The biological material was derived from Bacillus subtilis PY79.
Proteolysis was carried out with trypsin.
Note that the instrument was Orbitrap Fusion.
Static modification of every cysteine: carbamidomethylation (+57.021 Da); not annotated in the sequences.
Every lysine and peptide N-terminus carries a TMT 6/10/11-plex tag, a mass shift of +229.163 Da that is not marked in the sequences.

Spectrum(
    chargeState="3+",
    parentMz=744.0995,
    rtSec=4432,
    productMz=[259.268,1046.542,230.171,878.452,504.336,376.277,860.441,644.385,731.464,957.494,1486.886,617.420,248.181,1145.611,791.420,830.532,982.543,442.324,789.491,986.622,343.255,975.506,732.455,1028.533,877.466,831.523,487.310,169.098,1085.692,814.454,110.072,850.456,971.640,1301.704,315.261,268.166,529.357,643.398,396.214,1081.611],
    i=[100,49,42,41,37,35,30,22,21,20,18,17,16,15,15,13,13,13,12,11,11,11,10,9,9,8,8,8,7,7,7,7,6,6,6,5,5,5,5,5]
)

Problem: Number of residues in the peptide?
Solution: Number of residues: 17.

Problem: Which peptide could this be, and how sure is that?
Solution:
1. IVSN[Deamidated]M[Oxidation]SPAVVGVVNIQK (confident)

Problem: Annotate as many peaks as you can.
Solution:
| m/z | ion |
|---|---|
| 169.10 | PA internal |
| 230.17 | whole tag |
| 268.17 | PAV internal |
| 315.26 | a_1 |
| 343.26 | b_1 |
| 376.28 | y_1 |
| 442.32 | b_2 |
| 487.31 | y_2-NH3 |
| 504.34 | y_2 |
| 529.36 | b_3 |
| 617.42 | y_3 |
| 644.39 | b_4 |
| 731.46 | y_4 |
| 791.42 | b_5 |
| 814.45 | b_6-CH4SO |
| 830.53 | y_5 |
| 850.46 | a_6 |
| 860.44 | b_6-H2O |
| 878.45 | b_6 |
| 957.49 | b_7-H2O |
| 975.51 | b_7 |
| 982.54 | b_8-CH4SO |
| 986.62 | y_7 |
| 1028.53 | b_8-H2O |
| 1046.54 | b_8 |
| 1081.61 | b_9-CH4SO |
| 1085.69 | y_8 |
| 1145.61 | b_9 |
| 1301.70 | b_11 |

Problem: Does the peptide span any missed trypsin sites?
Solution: Missed cleavages: none.

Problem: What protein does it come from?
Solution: Uncharacterized serine protease YyxA (yyxA, P39668), residues 81 to 97.

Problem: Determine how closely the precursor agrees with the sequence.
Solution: The error is -1.9 ppm, given a calculated m/z of 744.1009.

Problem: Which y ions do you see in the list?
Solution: y1, y2, y3, y4, y5, y7 and y8.